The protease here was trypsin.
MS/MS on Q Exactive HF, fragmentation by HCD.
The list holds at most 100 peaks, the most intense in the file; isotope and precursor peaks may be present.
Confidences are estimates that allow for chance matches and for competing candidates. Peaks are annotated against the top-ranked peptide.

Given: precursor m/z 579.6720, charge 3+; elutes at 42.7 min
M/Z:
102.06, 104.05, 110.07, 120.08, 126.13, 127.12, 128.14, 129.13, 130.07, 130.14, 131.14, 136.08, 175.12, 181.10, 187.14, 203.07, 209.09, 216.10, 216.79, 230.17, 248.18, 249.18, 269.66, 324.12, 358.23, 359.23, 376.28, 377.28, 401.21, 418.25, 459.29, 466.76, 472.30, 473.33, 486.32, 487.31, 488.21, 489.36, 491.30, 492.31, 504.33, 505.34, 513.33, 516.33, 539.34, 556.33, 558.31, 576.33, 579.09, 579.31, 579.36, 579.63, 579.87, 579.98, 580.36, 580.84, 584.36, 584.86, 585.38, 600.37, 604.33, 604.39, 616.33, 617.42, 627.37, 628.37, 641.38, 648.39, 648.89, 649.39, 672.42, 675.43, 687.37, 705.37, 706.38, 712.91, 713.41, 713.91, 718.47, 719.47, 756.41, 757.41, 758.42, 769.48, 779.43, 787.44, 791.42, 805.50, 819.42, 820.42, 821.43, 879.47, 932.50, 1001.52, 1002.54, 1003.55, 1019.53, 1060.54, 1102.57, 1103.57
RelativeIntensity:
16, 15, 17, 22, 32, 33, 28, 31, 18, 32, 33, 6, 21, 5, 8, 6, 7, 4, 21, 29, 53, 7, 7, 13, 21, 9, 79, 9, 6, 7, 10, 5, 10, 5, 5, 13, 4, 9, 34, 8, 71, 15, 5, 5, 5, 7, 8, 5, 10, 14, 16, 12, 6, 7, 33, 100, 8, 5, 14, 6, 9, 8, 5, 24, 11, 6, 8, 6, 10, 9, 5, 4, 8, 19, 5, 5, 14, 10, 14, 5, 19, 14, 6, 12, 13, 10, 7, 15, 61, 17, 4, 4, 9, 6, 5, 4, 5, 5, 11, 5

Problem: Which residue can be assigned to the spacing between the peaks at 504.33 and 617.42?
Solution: A residue mass of 113.08, that of leucine or isoleucine (L/I), matches the observed gap of 113.09.

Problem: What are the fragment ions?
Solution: y(1) = 376.28, y(2) = 504.33, b(5) = 819.42, tag reporter = 131.14, tag reporter = 127.12, tag reporter = 130.14, tag reporter = 126.13, tag reporter = 129.13, cleaved tag = 230.17, tag reporter = 128.14, y(3) = 617.42, b(4) = 705.37, b(5) isotope = 820.42, y(5) = 805.50, y(2) isotope = 505.34, y(4) = 718.47, y(2)-NH3 = 487.31, b(8)-H2O = 1102.57, y(1) isotope = 377.28, b(3) = 604.33, b(6) = 932.50, b(4)-H2O = 687.37, a(5) = 791.42, b(2) = 418.25, b(7)-H2O = 1001.52, b(7) = 1019.53, a(3) = 576.33, b(8)-H2O isotope = 1103.57, y(2)-H2O = 486.32, b(4) isotope = 706.38, b(5) 2nd isotope = 821.43

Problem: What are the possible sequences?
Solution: {"(+229.16)-TSWTNLSTIQK(+229.16)": 0.99}

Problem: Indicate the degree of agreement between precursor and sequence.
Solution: The m/z should be 579.6698 in theory, so the error is +3.9 ppm.

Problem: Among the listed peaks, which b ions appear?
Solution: b2, b3, b4, b5, b6 and b7.

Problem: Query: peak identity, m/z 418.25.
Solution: Identity of m/z 418.25: b(2) - the first 2 residues (TS), charge 1+.

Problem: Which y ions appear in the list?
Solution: y1, y2, y3, y4 and y5.